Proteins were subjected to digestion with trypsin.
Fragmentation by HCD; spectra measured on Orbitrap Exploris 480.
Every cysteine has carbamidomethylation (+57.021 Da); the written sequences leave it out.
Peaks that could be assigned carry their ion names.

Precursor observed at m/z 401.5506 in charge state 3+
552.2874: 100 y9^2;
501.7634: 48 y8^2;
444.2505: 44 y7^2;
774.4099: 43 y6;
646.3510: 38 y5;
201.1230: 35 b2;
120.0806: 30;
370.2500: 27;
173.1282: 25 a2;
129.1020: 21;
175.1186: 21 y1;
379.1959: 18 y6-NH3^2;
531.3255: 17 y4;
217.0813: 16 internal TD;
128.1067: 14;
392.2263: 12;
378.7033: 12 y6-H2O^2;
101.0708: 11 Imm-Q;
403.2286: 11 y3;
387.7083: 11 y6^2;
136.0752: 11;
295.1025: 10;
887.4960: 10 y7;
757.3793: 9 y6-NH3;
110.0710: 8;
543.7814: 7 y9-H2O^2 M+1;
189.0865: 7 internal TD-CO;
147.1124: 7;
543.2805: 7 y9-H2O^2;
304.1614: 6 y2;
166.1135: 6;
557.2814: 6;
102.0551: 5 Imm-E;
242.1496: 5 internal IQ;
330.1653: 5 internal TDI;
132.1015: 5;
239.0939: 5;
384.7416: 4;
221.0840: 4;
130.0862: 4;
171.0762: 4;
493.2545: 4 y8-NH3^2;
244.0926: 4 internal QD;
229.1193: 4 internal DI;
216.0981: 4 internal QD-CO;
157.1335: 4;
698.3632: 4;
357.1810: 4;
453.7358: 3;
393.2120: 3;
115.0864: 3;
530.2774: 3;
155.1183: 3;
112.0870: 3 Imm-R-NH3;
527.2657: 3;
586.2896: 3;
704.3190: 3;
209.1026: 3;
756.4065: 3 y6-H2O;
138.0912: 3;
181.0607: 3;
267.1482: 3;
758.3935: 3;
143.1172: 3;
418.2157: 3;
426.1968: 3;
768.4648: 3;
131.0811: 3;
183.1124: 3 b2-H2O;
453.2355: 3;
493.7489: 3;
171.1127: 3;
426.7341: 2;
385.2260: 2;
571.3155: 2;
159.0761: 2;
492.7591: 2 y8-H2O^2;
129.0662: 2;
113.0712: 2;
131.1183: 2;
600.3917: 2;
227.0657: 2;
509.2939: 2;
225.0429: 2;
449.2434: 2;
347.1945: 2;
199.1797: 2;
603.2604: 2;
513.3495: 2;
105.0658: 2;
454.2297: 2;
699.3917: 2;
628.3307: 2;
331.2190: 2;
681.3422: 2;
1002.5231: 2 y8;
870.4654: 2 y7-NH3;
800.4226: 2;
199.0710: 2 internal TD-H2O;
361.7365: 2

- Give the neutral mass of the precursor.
  Subtract 1.00728 from the m/z and multiply the result by 3: 1201.630 Da.

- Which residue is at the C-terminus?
  That is arginine (R).

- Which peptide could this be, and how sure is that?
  {"VTDIQDKVER": "firm"}

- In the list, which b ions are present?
  b2.

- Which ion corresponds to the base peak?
  Assignment for m/z 552.2874: y9^2, i.e. the last 9 residues (TDIQDKVER), charge 2+.